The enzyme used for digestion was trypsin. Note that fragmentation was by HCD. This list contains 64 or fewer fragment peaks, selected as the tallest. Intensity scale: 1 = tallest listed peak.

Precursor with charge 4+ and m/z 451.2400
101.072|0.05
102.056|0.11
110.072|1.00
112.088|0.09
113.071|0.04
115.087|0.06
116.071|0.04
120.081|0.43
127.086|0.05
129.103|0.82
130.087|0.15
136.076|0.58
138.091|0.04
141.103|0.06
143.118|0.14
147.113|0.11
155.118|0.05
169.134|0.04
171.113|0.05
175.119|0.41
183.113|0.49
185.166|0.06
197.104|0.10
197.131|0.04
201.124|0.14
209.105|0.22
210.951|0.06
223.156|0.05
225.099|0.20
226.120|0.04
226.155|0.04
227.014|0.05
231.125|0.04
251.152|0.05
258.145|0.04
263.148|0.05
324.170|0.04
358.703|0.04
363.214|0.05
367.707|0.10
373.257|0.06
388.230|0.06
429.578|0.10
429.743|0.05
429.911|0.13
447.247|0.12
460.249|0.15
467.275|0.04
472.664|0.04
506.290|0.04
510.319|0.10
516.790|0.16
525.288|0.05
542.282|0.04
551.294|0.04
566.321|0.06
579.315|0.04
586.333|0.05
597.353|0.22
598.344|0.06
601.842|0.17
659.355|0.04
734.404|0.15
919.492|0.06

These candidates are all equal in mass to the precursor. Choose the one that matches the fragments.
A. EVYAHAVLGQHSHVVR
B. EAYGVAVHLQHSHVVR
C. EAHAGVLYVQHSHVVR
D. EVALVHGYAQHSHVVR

A fits best.

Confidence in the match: confident, 99%
Peak identities:
- Imm-Q, 101.072
- a1, 102.056
- Imm-H, 110.072
- Imm-R-NH3, 112.088
- Imm-Y, 136.076
- internal AV-CO, 143.118
- internal AV, 171.113
- y1, 175.119
- internal HS-CO, 197.104
- a2, 201.124
- internal AH, 209.105
- internal HS, 225.099
- internal SHV, 324.170
- y6-H2O++, 358.703
- y6++, 367.707
- y3, 373.257
- y12+++, 447.247
- y8++, 460.249
- y4, 510.319
- y9++, 516.790
- y14+++, 525.288
- y10++, 566.321
- y5, 597.353
- y11++, 601.842
- y6, 734.404
- y8, 919.492